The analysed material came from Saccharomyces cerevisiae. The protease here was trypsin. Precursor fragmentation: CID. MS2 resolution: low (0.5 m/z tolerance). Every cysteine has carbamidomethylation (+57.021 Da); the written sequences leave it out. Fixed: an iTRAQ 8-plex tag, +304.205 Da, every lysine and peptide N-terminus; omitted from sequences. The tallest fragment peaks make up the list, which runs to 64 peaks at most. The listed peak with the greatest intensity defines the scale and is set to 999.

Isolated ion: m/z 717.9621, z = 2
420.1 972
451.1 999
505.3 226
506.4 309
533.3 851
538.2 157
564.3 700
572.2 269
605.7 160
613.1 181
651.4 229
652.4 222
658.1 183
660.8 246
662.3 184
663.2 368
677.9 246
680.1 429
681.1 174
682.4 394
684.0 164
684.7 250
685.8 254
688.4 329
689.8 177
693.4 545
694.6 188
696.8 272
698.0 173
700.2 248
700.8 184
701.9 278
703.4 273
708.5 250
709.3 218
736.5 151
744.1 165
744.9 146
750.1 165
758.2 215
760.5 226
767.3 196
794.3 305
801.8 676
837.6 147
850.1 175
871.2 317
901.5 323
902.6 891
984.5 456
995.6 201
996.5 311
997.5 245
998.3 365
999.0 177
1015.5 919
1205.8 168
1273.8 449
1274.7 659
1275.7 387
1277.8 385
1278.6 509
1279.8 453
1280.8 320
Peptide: DLPQILK
ID confidence: 0.45
Other candidates: DLPQLIK (confidence 0.45)
Leucine and isoleucine cannot be told apart here.
Neutral mass: 1433.910 Da
Explained peaks (best match): b(1) = 420.1 | y(1) = 451.1 | a(2) = 505.3 | b(2) = 533.3 | y(2) = 564.3 | b(4) = 758.2 | y(5) = 902.6 | b(6) = 984.5 | y(6) = 1015.5